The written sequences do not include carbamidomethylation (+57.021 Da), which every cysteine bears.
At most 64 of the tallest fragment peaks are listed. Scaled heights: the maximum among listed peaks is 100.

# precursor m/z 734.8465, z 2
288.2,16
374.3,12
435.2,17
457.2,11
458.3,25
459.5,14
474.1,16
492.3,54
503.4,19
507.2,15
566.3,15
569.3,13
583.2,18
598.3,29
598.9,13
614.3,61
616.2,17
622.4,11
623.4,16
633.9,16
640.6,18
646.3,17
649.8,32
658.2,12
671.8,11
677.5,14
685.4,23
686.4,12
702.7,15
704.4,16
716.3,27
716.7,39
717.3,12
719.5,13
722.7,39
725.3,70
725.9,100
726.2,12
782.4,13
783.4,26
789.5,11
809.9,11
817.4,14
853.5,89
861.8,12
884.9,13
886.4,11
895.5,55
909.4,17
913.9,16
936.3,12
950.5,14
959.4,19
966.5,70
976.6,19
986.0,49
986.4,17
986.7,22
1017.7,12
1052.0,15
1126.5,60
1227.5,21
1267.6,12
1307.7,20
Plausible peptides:
  GLATCIDDMGFLR (0.99)
Modifications: only the fixed ones
Elemental formula: C62H101N17O20S2
Bond coverage: 9 of 12
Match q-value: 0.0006
Source protein: Prefoldin subunit 3 (AB1Y20_011197, A0AB34IM78)
Stretches of unproven order: G1-L2, L12-R13
Marked peaks:
288.2,16 "y2"
374.3,12 "?"
435.2,17 "y3"
457.2,11 "?"
458.3,25 "?"
459.5,14 "?"
474.1,16 "?"
492.3,54 "y4"
503.4,19 "b5"
507.2,15 "?"
566.3,15 "?"
569.3,13 "?"
583.2,18 "?"
598.3,29 "b6-H2O"
598.9,13 "?"
614.3,61 "y10++"
616.2,17 "b6"
622.4,11 "?"
623.4,16 "y5"
633.9,16 "?"
640.6,18 "?"
646.3,17 "?"
649.8,32 "y11++"
658.2,12 "?"
671.8,11 "?"
677.5,14 "?"
685.4,23 "?"
686.4,12 "?"
702.7,15 "?"
704.4,16 "?"
716.3,27 "?"
716.7,39 "?"
717.3,12 "?"
719.5,13 "?"
722.7,39 "?"
725.3,70 "?"
725.9,100 "precursor-H2O++"
726.2,12 "?"
782.4,13 "?"
783.4,26 "?"
789.5,11 "?"
809.9,11 "?"
817.4,14 "?"
853.5,89 "y7"
861.8,12 "?"
884.9,13 "?"
886.4,11 "?"
895.5,55 "?"
909.4,17 "?"
913.9,16 "?"
936.3,12 "?"
950.5,14 "?"
959.4,19 "b9-H2O"
966.5,70 "y8"
976.6,19 "?"
986.0,49 "?"
986.4,17 "?"
986.7,22 "?"
1017.7,12 "?"
1052.0,15 "?"
1126.5,60 "y9"
1227.5,21 "y10"
1267.6,12 "?"
1307.7,20 "?"

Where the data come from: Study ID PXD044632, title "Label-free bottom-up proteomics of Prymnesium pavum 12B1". The sample material stems from Prymnesium parvum. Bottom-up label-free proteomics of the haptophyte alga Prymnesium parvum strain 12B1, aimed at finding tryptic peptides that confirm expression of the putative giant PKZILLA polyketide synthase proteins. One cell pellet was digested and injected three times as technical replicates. Conditions of this sample: strain: 12B1; material: lyophilized cell pellet; extract: tryptic peptides (urea/SDS lysate). The protein sample was treated with trypsin for digestion. Spectra were acquired by CID fragmentation; the instrument was Orbitrap Fusion. MS2 resolution: low (0.5 m/z tolerance).